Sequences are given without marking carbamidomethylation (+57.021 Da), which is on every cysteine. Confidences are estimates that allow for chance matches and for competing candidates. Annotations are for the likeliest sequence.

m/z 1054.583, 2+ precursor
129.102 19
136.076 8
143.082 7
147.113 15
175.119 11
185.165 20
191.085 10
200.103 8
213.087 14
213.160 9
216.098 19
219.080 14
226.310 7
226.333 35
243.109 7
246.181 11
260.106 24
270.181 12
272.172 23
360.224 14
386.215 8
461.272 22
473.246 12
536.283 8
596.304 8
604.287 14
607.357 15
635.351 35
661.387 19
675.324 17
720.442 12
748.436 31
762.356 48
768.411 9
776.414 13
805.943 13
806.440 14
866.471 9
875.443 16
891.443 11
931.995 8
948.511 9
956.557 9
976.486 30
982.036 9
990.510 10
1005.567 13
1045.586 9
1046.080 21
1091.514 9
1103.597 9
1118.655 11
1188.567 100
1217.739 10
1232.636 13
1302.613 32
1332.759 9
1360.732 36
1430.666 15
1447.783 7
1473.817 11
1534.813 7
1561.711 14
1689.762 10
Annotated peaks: y1-H2O at 129.102, y1 at 147.113, a2 at 185.165, b2 at 213.160, int TN at 216.098, y2 at 246.181, b3 at 270.181, y3 at 360.224, y4 at 461.272, a6 at 607.357, b6 at 635.351, y6 at 661.387, a7 at 720.442, b7 at 748.436, y7 at 776.414, y14²⁺ at 805.943, y14²⁺ iso1 at 806.440, y8 at 891.443, b17²⁺ at 931.995, y17²⁺ at 948.511, y9 at 990.510, b9 at 1005.567, precursor-H2O²⁺ at 1045.586, precursor-H2O²⁺ iso1 at 1046.080, y10 at 1103.597, b10 at 1118.655, y11 at 1232.636, b12 at 1332.759, y12 at 1360.732, b13 at 1447.783, y13 at 1473.817, b14 at 1534.813
Proposed peptide: VIGIDHIKELVDDSITNVK
Reliability: almost certain
Chemical formula: C93H158N24O31; Matched intensity: 46%; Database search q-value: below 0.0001; Source protein: Protein-L-isoaspartate(D-aspartate) O-methyltransferase (Pcmt1, P22062); Taxon: Rattus norvegicus; Precursor neutral mass: 2107.151 Da; Residues whose order the peaks leave open: V1-I2, I4-D5
Probably mixed in: SMMQSLSQNPDLAAQMQNPDTLSAMSNPR (3+, m/z 1055.15): y1 at 175.119, b2 at 219.080, y2 at 272.172, y3 at 386.215, y4 at 473.246, y5 at 604.287, y6 at 675.324, y7 at 762.356, y8 at 875.443, y9 at 976.486, y10 at 1091.514, y11 at 1188.567, y12 at 1302.613, y13 at 1430.666, y14 at 1561.711, y15 at 1689.762

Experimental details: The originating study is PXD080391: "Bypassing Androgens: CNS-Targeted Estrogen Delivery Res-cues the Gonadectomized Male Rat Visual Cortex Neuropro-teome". The origin of the sample is Rattus norvegicus. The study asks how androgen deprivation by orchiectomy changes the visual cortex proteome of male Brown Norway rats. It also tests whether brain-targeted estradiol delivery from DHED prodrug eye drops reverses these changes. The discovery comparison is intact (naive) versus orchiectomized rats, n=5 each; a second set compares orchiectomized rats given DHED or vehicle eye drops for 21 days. Recorded for this sample: strain: Brown Norway; material: visual cortex. Proteins were cut into peptides with trypsin. Mass spectrometer: Orbitrap Exploris 480.